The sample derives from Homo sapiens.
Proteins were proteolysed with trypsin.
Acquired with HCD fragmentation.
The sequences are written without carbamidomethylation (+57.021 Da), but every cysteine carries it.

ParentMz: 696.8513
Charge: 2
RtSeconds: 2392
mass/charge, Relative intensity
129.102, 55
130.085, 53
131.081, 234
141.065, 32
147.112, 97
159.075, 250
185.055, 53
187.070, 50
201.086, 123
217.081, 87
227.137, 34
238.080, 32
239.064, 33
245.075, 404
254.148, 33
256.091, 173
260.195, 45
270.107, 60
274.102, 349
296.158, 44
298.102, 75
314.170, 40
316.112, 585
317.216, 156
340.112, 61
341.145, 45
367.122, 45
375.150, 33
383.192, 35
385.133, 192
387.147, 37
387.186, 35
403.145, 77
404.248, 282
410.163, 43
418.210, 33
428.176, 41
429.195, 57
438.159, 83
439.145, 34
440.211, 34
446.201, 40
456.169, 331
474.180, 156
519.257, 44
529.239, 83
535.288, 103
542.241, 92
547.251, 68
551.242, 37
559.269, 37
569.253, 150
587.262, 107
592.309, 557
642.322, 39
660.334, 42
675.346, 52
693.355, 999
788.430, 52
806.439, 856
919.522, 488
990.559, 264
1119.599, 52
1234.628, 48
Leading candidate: SADEALITGMSGLK [0.99]
Chemical formula: C58H101N15O22S; Calculated monoisotopic mass: 1391.6966 Da; Error: -6.2 ppm; Share of listed intensity explained: 87%; Cleavages seen: 12 of 13; Species: Homo sapiens; Measured neutral mass: 1391.688 Da; Order not shown by the fragments: S1-A2
Peak labels:
y1-18: 129.102
y1-17: 130.085
a2: 131.081
b2-18: 141.065
y1: 147.112
b2: 159.075
int(AD): 187.070
int(EA): 201.086
int(DE-28): 217.081
int(DE): 245.075
b3-18: 256.091
y2: 260.195
b3: 274.102
int(EAL-18): 296.158
int(ADE-18): 298.102
int(EAL): 314.170
int(ADE): 316.112
y3: 317.216
a4: 375.150
b4-18: 385.133
int(ADEA): 387.147
b4: 403.145
y4: 404.248
int(DEAL): 429.195
b5-18: 456.169
b5: 474.180
y5: 535.288
a6: 559.269
b6-18: 569.253
b6: 587.262
y6: 592.309
y7-18: 675.346
y7: 693.355
y8-18: 788.430
y8: 806.439
y9: 919.522
y10: 990.559
y11: 1119.599
y12: 1234.628